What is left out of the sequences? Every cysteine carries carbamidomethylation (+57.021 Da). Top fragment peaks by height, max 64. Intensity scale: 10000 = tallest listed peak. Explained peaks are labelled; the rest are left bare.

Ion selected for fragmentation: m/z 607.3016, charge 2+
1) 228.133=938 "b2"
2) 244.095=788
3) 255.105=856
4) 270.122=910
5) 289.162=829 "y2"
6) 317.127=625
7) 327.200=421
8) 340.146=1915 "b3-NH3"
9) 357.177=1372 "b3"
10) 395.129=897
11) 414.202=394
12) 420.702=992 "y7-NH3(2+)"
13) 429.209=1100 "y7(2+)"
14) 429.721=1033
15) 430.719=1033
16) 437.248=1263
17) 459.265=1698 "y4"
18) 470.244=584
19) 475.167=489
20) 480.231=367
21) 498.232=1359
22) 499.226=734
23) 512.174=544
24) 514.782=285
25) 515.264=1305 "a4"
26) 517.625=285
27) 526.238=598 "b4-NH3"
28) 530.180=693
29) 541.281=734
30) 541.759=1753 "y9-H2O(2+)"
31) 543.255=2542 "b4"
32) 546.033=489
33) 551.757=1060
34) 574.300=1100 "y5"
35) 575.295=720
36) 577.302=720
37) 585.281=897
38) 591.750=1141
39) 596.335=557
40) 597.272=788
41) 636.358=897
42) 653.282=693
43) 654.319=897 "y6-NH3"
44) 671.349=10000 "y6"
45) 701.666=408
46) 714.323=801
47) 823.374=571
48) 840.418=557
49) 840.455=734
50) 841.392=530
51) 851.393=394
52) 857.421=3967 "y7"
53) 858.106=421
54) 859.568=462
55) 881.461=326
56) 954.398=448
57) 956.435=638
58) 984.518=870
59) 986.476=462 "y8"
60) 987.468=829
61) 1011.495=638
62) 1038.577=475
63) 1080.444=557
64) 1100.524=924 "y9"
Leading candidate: LNEWPDGLNR
Confidence in the match: firm, 99%
Modified residues: none; Theoretical neutral mass: 1212.5887 Da; Error: -0.1 ppm; Order not fixed by the main ion series: G7-L8, N9-R10

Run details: Origin (species): Flavobacterium johnsoniae. Conditions of this sample: medium: CYE medium. Proteolytic enzyme: trypsin. The data come from timsTOF Pro.